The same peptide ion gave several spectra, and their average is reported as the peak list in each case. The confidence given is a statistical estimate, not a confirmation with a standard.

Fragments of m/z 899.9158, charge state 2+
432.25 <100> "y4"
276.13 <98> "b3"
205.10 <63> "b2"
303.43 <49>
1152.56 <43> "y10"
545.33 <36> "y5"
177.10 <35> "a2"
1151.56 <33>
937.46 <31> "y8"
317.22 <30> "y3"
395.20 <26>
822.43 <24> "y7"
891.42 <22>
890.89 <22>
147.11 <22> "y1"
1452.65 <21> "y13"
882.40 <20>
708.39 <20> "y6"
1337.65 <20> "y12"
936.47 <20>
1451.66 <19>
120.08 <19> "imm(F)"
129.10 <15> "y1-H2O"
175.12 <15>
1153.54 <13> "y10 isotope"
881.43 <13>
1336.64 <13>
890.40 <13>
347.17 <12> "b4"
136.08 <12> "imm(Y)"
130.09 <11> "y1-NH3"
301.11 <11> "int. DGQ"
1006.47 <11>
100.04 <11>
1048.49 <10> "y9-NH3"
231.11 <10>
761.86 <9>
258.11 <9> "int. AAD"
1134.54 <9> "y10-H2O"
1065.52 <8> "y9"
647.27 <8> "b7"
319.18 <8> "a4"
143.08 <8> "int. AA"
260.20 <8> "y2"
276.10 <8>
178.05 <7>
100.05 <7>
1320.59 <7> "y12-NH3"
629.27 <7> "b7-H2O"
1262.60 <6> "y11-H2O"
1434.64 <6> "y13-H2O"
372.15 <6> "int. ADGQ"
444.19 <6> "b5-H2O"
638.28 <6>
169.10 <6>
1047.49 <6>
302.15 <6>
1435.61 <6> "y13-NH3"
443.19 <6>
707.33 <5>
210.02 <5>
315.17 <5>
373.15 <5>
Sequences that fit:
1) GFAADGQSQN[+0.9840]NYLN[+0.9840]GLK (95%)
2) GFAADGQSQNN[+0.9840]YLN[+0.9840]GLK (5%)
The doubt is over which residue is modified.
Modified residues: deamidation on N10 and deamidation on N14
Molecular formula: C77H115N21O29
Calculated monoisotopic mass: 1797.8170 Da
Matched intensity: 66%
Bond coverage: 14 of 16
Residues whose order the peaks leave open: G1-F2, G6-Q7

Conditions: Sample from Escherichia coli. Frag. method: HCD.